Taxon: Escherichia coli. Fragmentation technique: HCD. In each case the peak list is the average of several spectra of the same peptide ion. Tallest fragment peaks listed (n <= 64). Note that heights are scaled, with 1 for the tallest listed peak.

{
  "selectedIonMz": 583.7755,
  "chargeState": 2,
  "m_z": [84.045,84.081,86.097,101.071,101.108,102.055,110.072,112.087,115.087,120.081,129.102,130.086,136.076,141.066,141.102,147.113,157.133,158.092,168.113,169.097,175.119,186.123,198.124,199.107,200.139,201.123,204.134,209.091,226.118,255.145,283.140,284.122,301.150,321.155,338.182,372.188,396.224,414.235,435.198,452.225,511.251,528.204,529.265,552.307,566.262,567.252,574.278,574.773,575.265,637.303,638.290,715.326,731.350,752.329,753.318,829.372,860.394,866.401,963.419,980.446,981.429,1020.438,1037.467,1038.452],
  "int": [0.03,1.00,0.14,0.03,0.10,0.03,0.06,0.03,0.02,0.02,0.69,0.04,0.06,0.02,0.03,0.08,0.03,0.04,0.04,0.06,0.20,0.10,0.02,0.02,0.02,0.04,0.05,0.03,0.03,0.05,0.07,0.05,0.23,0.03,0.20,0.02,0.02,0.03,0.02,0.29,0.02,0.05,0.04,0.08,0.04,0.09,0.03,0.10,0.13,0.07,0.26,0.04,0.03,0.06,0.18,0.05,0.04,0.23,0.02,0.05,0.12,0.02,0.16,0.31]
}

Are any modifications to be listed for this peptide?
Yes, it has deamidation on N3 and deamidation on N7.

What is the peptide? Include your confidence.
{"KGN(deam)LDAN(deam)NYR": 0.98}

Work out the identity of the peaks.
[(175.119, "y1"), (338.182, "y2"), (452.225, "y3"), (567.252, "y4"), (638.290, "y5"), (753.318, "y6"), (866.401, "y7"), (981.429, "y8"), (1038.452, "y9"), (186.123, "b2"), (301.150, "b3"), (414.235, "b4"), (529.265, "b5"), (715.326, "b7"), (829.372, "b8"), (158.092, "y1-NH3"), (321.155, "y2-NH3"), (435.198, "y3-NH3"), (963.419, "y8-H2O"), (1020.438, "y9-H2O"), (168.113, "b2-H2O"), (169.097, "b2-NH3"), (283.140, "b3-H2O"), (284.122, "b3-NH3"), (396.224, "b4-H2O"), (511.251, "b5-H2O"), (101.108, "a1"), (574.773, "precursor-H2O++"), (575.265, "precursor-NH3++"), (84.081, "Imm-K-NH3"), (86.097, "Imm-L/I"), (112.087, "Imm-R-NH3"), (136.076, "Imm-Y")]

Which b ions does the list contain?
b2, b3, b4, b5, b7 and b8.